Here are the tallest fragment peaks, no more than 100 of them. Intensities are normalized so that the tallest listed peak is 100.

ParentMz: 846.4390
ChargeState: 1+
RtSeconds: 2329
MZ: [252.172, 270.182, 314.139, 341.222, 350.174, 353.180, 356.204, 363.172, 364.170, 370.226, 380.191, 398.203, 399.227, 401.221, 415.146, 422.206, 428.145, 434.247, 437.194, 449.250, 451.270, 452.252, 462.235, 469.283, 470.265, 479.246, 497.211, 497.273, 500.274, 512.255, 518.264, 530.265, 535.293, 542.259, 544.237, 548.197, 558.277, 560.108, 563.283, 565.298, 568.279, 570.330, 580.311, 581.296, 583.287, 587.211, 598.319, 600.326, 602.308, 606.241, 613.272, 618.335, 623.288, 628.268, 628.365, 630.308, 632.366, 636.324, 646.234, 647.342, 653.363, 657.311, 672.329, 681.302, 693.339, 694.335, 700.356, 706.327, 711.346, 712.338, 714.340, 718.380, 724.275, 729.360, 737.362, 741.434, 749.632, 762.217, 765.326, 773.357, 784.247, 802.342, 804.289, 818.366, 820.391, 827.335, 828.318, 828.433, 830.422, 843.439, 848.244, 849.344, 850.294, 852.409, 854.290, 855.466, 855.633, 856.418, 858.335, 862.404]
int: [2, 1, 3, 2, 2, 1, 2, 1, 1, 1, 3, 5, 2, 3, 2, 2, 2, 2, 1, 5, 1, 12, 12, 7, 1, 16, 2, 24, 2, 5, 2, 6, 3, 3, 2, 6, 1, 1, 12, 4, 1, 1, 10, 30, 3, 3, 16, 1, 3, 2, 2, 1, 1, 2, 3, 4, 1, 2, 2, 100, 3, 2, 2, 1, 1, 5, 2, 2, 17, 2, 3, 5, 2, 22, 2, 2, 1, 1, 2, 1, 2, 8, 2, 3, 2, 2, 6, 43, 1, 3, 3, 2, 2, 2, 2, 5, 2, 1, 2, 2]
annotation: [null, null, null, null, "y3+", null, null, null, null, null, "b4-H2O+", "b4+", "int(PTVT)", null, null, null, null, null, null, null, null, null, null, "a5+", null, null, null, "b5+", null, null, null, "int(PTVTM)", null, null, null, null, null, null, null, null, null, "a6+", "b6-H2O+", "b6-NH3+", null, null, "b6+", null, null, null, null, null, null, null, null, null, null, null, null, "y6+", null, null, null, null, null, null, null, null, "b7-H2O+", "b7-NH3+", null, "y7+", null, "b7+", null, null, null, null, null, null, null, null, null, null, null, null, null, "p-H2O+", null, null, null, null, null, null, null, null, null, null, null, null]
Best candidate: QAPTVTMV (prob. 0.99)
Modified residues: none | Calculated mass: 845.4317 Da | Intensity explained: 56% | Bond coverage: 6 of 7 | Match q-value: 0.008 | Precursor neutral mass: 845.432 Da

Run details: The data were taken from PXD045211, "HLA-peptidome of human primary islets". In terms of species, the sample is from Homo sapiens. Sample details: material: pancreatic islets; clinical group: non-diabetic donor; treatment: none (untreated); extract: HLA class I-bound peptides (W6/32 immunoprecipitation). The workflow contained no protease digestion step. The instrument used was timsTOF SCP.